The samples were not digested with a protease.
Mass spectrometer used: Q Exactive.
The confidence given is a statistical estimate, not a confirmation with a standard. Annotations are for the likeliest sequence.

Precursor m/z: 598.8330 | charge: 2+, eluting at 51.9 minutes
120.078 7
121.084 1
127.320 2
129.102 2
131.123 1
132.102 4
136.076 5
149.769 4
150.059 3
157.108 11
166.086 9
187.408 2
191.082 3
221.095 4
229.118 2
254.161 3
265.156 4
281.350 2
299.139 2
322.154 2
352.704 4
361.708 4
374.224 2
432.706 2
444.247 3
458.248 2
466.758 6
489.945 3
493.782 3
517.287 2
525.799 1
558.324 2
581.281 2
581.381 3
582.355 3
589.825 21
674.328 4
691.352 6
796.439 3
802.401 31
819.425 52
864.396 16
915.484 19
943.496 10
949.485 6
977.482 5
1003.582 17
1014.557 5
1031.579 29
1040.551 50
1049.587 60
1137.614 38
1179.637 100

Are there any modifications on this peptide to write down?
No, none.

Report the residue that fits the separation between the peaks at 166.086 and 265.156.
The difference is 99.070, which corresponds to valine (V), residue mass 99.068.

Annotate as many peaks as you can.
120.078 -> imm F | 166.086 -> y1 | 229.118 -> int(DI) | 254.161 -> b2 | 265.156 -> y2 | 352.704 -> b5^2 | 458.248 -> b7-NH3^2 | 466.758 -> b7^2 | 589.825 -> parent-H2O^2 | 796.439 -> y6 | 802.401 -> b6-NH3 | 819.425 -> b6 | 915.484 -> b7-NH3 | 943.496 -> y7 | 1003.582 -> a8 | 1014.557 -> b8-NH3 | 1031.579 -> b8 | 1040.551 -> y8

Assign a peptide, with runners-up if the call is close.
- RPFFRDIVF (confident)

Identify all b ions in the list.
b2, b5, b6, b7 and b8.

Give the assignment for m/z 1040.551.
The ion y8 accounts for m/z 1040.551: the last 8 residues (PFFRDIVF), charge 1+.

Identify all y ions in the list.
y1, y2, y6, y7 and y8.